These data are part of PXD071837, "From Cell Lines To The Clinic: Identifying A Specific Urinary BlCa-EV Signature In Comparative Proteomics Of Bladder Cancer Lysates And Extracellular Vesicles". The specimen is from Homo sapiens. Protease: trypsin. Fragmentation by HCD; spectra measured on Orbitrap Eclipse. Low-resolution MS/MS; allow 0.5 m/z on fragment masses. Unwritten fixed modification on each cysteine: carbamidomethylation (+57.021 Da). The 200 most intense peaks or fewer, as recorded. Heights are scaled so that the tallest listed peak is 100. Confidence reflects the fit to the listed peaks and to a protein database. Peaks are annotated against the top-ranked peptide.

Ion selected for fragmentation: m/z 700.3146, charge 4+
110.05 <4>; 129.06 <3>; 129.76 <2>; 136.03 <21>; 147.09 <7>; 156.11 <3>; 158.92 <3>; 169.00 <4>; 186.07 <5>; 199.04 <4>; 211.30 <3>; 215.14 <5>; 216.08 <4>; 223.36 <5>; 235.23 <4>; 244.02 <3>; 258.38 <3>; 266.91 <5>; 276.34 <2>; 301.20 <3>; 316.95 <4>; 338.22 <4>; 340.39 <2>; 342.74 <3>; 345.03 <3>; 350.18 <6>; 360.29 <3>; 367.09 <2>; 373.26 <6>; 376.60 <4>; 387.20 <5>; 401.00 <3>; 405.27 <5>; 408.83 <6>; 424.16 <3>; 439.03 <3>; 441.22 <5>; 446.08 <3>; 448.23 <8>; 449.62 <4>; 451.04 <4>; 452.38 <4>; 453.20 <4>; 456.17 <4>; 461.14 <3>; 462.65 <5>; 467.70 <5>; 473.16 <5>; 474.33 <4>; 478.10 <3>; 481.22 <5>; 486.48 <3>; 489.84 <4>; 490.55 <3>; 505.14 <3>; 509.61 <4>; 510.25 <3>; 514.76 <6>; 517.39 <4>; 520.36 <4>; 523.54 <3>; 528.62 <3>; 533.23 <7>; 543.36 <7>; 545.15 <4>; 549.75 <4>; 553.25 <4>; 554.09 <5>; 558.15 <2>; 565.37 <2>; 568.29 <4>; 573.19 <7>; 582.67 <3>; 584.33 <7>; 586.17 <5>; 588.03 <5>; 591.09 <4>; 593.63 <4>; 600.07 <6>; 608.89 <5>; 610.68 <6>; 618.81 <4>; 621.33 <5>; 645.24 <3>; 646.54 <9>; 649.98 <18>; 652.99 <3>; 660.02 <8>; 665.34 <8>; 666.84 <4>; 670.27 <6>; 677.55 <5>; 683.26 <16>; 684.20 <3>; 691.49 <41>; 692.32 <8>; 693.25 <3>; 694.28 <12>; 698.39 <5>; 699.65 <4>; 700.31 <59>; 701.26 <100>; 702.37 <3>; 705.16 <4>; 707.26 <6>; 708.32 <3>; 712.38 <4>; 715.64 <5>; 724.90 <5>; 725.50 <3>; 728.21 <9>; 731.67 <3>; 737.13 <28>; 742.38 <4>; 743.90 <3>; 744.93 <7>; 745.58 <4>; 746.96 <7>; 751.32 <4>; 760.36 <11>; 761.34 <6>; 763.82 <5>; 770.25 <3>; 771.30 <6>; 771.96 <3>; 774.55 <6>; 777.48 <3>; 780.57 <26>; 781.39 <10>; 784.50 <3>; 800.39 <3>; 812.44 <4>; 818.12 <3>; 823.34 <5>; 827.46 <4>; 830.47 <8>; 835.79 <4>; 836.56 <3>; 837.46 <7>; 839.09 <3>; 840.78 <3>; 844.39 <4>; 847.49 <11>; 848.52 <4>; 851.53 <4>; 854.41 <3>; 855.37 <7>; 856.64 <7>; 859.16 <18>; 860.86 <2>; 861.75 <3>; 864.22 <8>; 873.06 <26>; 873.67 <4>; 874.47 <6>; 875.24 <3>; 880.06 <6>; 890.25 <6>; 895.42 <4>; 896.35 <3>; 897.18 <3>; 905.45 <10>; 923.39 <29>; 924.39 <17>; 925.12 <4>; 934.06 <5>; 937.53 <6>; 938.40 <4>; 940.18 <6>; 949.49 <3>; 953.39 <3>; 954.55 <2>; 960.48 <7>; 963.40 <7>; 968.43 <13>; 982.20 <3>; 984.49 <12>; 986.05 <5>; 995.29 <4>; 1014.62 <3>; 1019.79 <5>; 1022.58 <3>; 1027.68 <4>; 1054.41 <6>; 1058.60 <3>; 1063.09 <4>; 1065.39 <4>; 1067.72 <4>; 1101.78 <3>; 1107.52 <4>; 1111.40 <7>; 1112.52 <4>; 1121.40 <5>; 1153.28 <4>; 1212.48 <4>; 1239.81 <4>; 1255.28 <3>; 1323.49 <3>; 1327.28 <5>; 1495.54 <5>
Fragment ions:
| m/z | ion |
|---|---|
| 923.39 | b8+ |
| 737.13 | y14++ |
| 780.57 | y15++ |
| 873.06 | y17++ |
| 136.03 | immonium Y |
| 649.98 | y12++ |
| 924.39 | b8+ iso1 |
| 984.49 | y8+ |
| 847.49 | y7+ |
| 760.36 | y6+ or b7+ |
| 905.45 | b8-H2O+ |
| 728.21 | y14-H2O++ or y14-NH3++ |
| 533.23 | y4+ |
| 147.09 | y1+ |
| 1111.40 | b10+ |
| 1054.41 | b9+ |
| 387.20 | y3-NH3+ |
| 1112.52 | b10+ iso1 |
| 851.53 | b17++ |
| 848.52 | y7+ iso1 |
| 844.39 | y16++ |
| 110.05 | immonium H |
Possible peptides:
#1 SSPHSTYYMGQSSSGGSIHSNLEQEK (99%)
Elemental formula: C116H176N34O45S | Theoretical neutral mass: 2797.2250 Da | Precursor error: +1.6 ppm | Cleavages seen: 11 of 25 | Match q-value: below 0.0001 | Source protein: Kinase D-interacting substrate of 220 kDa (KIDINS220, Q9ULH0) | Species: Homo sapiens | Order taken from the database: S1-Y8, G15-S17, S20-L22, E23-E25